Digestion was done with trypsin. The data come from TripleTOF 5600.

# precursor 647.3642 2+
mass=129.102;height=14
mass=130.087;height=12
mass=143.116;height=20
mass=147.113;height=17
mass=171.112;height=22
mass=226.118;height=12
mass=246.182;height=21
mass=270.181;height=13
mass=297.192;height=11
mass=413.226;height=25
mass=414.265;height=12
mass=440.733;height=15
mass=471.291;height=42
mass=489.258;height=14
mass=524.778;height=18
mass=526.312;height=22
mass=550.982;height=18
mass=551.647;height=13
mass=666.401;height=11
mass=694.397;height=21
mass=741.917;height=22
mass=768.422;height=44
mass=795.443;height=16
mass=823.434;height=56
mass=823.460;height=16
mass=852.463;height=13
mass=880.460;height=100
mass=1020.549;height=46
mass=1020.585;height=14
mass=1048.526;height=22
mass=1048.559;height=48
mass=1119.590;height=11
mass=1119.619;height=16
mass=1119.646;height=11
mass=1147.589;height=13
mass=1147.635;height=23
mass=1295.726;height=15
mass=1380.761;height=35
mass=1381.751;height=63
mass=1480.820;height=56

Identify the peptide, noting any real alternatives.
GAQRLPAEGPAVK
Confidence: 99%

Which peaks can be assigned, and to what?
129.10  y1-18
130.09  y1-17
143.12  internal AV-28
147.11  y1
171.11  internal AV
226.12  internal GPA
246.18  y2
413.23  b4
414.27  y4
440.73  b9^2
471.29  y5
489.26  b10^2
524.78  b11^2
526.31  b5
666.40  a7
694.40  b7
768.42  y8
795.44  a8
823.43  b8
852.46  a9
880.46  b9
1020.55  a11
1020.59  y10-17
1048.56  b11
1119.62  a12
1147.64  b12

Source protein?
DNA-binding protein HupB (hupB, P9WMK7, Mycobacterium tuberculosis), residues 93 to 105.